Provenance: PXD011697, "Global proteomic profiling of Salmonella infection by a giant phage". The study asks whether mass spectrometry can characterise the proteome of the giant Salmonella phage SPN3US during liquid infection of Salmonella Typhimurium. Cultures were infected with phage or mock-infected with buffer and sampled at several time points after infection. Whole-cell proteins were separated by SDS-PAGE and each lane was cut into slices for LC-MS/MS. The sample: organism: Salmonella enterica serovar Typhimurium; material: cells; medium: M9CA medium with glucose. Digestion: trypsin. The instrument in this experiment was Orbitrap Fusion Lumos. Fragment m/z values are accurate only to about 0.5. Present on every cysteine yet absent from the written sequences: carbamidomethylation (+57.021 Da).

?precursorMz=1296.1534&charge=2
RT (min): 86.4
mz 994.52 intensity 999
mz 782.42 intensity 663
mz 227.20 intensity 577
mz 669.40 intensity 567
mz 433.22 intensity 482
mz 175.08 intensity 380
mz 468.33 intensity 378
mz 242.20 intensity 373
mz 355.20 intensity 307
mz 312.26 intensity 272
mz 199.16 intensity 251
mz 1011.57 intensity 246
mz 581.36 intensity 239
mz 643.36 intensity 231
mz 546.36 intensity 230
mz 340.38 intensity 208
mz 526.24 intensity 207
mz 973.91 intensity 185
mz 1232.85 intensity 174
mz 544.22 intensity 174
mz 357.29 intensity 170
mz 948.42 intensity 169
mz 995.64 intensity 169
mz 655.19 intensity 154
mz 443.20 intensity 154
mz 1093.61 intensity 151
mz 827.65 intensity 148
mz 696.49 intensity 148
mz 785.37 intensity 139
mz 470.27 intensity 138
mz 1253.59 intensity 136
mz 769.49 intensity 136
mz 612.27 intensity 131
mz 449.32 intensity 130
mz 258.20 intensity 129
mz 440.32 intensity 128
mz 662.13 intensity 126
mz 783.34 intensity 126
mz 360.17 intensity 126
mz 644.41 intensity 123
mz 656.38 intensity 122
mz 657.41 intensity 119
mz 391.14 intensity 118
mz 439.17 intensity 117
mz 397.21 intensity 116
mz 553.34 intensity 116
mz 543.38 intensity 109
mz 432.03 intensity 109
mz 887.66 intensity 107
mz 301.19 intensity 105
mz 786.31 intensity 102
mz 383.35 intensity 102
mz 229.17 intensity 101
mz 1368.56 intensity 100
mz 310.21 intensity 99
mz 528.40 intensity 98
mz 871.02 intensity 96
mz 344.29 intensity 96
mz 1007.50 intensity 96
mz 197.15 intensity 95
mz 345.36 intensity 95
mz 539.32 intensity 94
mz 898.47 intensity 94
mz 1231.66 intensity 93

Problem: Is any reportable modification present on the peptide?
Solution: Nope.

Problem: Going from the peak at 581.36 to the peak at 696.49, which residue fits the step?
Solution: Gap 115.13: aspartate (D), residue mass 115.03.

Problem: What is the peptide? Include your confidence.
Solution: IILQLDGEEIVDCVPDIGYHHR (near certain, 99%)

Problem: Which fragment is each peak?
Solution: {"175.08": "y1", "199.16": "a2", "227.20": "b2", "312.26": "a3 or y2", "340.38": "b3", "440.32": "a4", "449.32": "y3", "468.33": "b4", "553.34": "a5", "581.36": "b5", "612.27": "y4", "669.40": "y5", "696.49": "b6", "782.42": "y6", "783.34": "y6 isotope", "948.42": "y16++", "994.52": "y8", "995.64": "y8 isotope", "1011.57": "b9", "1093.61": "y9", "1253.59": "y10", "1368.56": "y11"}

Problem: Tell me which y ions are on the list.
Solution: y1, y3, y4, y5, y6, y8, y9, y10, y11 and y16.

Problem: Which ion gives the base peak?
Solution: m/z 994.52 is labelled y8, which refers to the last 8 residues (PDIGYHHR), charge 1+.

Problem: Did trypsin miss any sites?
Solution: Missed sites: 0.